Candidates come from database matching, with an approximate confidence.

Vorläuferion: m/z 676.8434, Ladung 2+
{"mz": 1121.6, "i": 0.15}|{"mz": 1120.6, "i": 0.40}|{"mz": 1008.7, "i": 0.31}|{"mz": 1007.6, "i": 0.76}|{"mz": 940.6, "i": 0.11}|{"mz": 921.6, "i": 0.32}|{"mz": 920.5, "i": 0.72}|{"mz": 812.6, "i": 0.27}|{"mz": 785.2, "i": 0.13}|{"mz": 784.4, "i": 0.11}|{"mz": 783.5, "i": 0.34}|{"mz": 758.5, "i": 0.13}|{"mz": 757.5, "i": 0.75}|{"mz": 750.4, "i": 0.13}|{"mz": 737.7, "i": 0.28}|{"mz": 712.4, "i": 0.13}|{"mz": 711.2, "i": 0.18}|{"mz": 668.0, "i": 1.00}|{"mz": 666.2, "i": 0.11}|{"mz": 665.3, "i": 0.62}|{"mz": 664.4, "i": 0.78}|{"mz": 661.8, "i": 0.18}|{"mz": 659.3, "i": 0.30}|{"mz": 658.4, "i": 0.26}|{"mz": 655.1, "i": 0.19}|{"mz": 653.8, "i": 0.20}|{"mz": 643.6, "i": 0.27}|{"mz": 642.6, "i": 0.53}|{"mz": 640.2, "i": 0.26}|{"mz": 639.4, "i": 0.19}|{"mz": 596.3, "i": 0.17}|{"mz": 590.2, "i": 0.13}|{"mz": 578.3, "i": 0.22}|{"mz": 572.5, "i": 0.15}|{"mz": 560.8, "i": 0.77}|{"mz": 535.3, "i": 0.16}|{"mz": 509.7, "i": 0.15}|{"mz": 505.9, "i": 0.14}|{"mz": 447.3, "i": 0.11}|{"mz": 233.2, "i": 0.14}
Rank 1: MTLSYDPVEGLK - 0.90
Modified residues: none
Monoisotopic mass: 1351.6694 Da
Explained intensity: 54%
Backbone bonds with an ion: 5 of 11
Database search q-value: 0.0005
Protein's organism: Butyrivibrio fibrisolvens
Order not fixed by the main ion series: M1-T2, P7-K12
Marked peaks: 642.6 is y6; 757.5 is y7; 920.5 is y8; 1007.6 is y9; 1120.6 is y10; 560.8 is y10++; 233.2 is b2; 596.3 is b5; 578.3 is b5-H2O; 668.0 is precursor-H2O++; 643.6 is y6 M+1; 758.5 is y7 M+1; 921.6 is y8 M+1; 1008.7 is y9 M+1; 1121.6 is y10 M+1

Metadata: Seven gut bacterial species were grown in YCFA medium with wheat straw fiber or fructose as single cultures, pairwise cultures and four-member consortia to test how community partners reshape each species' proteome. Cell pellets and culture supernatants were profiled by GeLC-MS/MS or fractionated shotgun proteomics. The proteins had been digested by trypsin. Fragmentation: CID. Fragment tolerance: 0.5 m/z.